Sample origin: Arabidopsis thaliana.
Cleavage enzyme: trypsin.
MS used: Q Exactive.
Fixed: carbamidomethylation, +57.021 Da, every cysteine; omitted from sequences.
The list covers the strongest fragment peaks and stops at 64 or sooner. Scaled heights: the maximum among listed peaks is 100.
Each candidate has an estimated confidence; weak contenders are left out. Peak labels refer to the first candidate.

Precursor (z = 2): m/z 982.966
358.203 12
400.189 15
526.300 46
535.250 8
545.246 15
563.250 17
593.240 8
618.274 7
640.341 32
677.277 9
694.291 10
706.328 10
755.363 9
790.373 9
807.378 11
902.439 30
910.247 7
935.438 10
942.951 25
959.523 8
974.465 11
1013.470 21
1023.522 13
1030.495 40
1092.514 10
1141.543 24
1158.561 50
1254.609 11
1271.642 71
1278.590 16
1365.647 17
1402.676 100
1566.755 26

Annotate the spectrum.
358.203: y3+ +NPK
526.300: y5+ +PA
640.341: y6+ +N
755.363: y7+ +D
902.439: y8+ +F
1030.495: y9+ +Q
1158.561: y10+ +Q
1271.642: y11+ +L
1402.676: y12+ +M
400.189: b4+
563.250: b5+ +Y
694.291: b6+ +M
807.378: b7+ +L
935.438: b8+ +Q
1013.470: y9-NH3+
1141.543: y10-NH3+
1254.609: y11-NH3+
545.246: b5-H2O+
535.250: a5+
974.465: precursor-NH3++
593.240: int. PNSYM
706.328: int. PNSYML

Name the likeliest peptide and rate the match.
- TPNSYMLQQFDNPANPK - near certain

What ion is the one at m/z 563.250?
The signal at m/z 563.250 corresponds to b5+, namely the first 5 residues (TPNSY), charge 1+.